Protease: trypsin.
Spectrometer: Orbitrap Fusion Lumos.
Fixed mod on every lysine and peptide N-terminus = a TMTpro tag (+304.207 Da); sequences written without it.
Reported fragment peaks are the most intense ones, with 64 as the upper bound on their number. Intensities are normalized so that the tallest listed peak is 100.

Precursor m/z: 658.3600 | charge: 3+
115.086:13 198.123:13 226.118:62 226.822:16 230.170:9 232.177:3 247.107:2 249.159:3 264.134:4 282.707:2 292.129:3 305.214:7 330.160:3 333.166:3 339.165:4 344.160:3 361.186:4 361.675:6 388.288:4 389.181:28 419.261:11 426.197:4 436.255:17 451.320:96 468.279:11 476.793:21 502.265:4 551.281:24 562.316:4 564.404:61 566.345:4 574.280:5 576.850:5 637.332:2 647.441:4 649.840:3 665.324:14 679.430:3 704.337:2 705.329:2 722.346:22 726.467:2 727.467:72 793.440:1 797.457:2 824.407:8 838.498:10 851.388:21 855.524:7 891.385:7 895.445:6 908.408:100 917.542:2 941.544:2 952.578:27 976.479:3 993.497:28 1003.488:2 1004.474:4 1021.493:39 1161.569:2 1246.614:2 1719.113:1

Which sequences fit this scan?
#1 MDNGEGLPQYIK | 99%

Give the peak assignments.
y1	451.320
y2	564.404
y2 2+	282.707
y3	727.467
y4	855.524
y5	952.578
y5 2+	476.793
b1	436.255
b2	551.281
b3	665.324
b4	722.346
b5	851.388
b6	908.408
b7	1021.493
b9	1246.614
y4-NH3	838.498
y5-NH3 2+	468.279
b4-H2O	704.337
b6-NH3	891.385
b7-H2O	1003.488
b7-NH3	1004.474
a3	637.332
a7	993.497
int PQ-CO	198.123
int PQ	226.118
int QY-CO	264.134
int QY	292.129
int PQY	389.181
int LPQY	502.265
cleaved tag	305.214
Further peaks fit a co-eluting peptide: GEAFDAHNFLDK (3+, m/z 658.02): b3 562.316, y2 566.345, y3 679.430, b5 824.407, b6 895.445